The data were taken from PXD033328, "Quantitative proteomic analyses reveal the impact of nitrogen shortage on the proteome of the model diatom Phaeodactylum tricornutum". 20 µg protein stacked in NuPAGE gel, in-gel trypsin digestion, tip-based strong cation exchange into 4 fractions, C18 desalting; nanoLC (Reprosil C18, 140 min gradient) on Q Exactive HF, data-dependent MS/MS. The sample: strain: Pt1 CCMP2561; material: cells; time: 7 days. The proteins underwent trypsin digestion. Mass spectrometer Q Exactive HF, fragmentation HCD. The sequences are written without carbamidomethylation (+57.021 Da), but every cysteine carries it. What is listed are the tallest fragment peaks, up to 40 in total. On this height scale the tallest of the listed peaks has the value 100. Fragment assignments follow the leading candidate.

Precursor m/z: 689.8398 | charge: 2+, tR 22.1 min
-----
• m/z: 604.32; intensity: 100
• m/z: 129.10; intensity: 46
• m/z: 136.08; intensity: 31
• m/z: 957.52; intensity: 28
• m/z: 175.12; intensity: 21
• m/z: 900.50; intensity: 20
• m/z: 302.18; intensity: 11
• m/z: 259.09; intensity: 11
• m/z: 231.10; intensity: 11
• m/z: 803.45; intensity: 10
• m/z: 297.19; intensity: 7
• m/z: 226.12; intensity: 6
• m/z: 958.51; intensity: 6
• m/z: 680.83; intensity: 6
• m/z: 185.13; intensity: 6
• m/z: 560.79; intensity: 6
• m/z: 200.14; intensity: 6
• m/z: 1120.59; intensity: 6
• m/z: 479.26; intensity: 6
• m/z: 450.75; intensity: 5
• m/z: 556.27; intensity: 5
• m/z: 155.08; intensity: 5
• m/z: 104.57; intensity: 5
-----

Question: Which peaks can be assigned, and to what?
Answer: [(175.12, "y1 +R"), (604.32, "y6"), (803.45, "y8 +AK"), (900.50, "y9 +P"), (450.75, "y9^2"), (957.52, "y10 +G"), (479.26, "y10^2"), (1120.59, "y11 +Y"), (560.79, "y11^2"), (259.09, "b2 +EE"), (231.10, "a2"), (680.83, "p-H2O^2"), (155.08, "internal GP"), (200.14, "internal AK"), (226.12, "internal GPA"), (297.19, "internal PAK"), (136.08, "imm Y")]

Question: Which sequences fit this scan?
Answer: EEYGPAKPFGGAR (confidence 0.99)

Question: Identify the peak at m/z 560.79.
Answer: m/z 560.79, ion y11^2, the last 11 residues (YGPAKPFGGAR), charge 2+.